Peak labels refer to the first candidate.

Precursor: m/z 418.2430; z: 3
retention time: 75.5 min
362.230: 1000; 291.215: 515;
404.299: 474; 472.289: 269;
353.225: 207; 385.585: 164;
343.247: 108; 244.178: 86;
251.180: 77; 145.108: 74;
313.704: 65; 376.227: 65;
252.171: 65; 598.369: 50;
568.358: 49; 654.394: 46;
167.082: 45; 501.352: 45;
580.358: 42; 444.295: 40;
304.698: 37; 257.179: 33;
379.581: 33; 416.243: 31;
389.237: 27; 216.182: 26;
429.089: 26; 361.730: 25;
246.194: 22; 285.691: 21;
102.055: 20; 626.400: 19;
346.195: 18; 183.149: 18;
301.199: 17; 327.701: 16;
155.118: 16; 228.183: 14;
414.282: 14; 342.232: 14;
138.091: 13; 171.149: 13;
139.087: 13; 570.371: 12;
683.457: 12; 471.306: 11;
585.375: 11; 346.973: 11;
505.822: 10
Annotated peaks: y1 +K[iTRAQ4plex] at 291.215, y2 +L at 404.299, y3 +P at 501.352, y3²⁺ at 251.180, b1 +[iTRAQ4plex]-V at 244.178, b2 +V at 343.247, b3 +E at 472.289, b4 +L at 585.375, y4-H3PO4 at 570.371, y4-H3PO4²⁺ at 285.691, y5-H3PO4 at 683.457, y5-H3PO4²⁺ at 342.232, b5-H3PO4 at 654.394, a1 at 216.182, a3 at 444.295, parent-H3PO4³⁺ at 385.585, imm(E) at 102.055, tag ion at 145.108
Proposed sequence: [iTRAQ4plex]-VVELS[Phospho]PLK[iTRAQ4plex]
Confidence: 99%
Also possible: n/a
Precursor error: -0.9 ppm
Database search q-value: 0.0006
Protein match: Histone-lysine N-methyltransferase, H3 lysine-79 specific (DOT1L, Q8TEK3)
Position in protein: 293-300
Order taken from the database: none

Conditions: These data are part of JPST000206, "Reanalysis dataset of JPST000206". The sample was sourced from Homo sapiens. Sample details: strain: HCT116; material: cells; extract: IMAC phosphopeptide enrichment; itraq mix: metastatic clone (116, 117) and non-metastatic parent clone (114, 115). Digestion of the proteins employed trypsin. Source instrument: LTQ Orbitrap Velos.